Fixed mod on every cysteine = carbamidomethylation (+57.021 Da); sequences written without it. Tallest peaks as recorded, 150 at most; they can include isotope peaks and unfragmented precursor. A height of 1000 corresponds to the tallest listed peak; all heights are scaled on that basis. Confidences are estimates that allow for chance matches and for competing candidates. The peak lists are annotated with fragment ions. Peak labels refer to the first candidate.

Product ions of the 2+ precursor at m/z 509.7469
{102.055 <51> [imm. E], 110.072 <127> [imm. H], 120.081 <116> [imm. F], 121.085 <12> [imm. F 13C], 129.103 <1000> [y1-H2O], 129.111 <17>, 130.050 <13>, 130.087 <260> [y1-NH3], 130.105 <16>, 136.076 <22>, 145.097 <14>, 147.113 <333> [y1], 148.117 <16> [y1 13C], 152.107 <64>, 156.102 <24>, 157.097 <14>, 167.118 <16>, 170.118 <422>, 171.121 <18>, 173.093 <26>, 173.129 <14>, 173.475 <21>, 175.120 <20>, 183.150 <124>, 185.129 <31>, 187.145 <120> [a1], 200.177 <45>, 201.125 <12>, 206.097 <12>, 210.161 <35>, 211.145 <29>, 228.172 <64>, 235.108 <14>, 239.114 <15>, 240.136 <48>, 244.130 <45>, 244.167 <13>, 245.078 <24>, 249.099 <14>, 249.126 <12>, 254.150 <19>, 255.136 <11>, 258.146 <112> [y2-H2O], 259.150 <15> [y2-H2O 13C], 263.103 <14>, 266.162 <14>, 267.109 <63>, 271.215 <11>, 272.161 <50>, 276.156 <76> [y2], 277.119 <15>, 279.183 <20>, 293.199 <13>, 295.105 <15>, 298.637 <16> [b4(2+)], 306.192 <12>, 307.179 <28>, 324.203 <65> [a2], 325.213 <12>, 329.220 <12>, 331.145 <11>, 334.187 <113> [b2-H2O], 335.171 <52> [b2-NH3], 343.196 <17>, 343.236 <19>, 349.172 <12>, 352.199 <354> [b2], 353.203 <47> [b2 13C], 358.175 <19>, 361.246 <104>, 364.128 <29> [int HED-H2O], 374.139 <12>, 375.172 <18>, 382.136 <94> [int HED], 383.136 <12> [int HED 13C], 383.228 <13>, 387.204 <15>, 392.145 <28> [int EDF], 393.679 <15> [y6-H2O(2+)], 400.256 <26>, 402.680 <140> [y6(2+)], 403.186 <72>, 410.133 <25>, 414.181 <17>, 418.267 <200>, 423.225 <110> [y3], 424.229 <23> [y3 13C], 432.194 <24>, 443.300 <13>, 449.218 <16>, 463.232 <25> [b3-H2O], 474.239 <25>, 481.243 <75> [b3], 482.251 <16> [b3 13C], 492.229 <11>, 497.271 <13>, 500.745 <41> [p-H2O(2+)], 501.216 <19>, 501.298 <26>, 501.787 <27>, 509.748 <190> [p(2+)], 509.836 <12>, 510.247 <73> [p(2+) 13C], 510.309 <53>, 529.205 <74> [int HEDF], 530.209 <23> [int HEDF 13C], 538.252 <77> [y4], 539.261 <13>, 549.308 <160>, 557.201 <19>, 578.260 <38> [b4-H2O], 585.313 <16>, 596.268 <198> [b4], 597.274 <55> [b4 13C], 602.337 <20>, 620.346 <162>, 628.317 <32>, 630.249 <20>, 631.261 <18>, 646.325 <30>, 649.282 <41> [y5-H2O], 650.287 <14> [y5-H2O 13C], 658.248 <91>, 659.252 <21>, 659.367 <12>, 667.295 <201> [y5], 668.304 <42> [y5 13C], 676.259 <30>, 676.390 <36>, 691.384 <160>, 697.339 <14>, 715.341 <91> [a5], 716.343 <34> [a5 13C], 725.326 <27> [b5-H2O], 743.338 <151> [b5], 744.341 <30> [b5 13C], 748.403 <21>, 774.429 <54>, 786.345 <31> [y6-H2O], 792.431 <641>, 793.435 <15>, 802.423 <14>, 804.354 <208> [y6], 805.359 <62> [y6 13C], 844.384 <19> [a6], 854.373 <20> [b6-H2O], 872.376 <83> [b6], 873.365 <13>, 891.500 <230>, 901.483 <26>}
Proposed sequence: K(hib)HEDFEK (high)
Mods: hydroxyisobutyrylation on K1
Elemental formula: C45H67N11O16
Calculated monoisotopic mass: 1017.4767 Da
Share of listed intensity explained: 55%
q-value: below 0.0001
Protein: Spectrin alpha chain, non-erythrocytic 1 (Sptan1, P16546)
Position in protein: 508-514
Order not shown by the fragments: none

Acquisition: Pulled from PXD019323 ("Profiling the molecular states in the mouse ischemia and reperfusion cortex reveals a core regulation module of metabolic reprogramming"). Origin (species): Mus musculus. The proteins were cleaved with trypsin. Spectra were recorded on Q Exactive Plus using HCD fragmentation.